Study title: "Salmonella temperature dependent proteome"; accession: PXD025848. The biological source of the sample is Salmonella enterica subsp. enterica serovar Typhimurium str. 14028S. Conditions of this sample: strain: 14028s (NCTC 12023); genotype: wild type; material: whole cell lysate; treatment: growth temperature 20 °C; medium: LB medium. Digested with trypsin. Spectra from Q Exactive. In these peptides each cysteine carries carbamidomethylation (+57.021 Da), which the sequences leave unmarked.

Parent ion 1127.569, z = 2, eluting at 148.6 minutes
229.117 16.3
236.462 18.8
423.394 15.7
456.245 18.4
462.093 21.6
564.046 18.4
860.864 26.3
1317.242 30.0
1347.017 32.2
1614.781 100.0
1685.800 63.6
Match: IDINIAPLFEYADVLMCTR
Est. probability: 0.60
Precursor neutral mass: 2253.123 Da
Assignments: y13 = 1614.78, y14 = 1685.80, b2 = 229.12, b4 = 456.25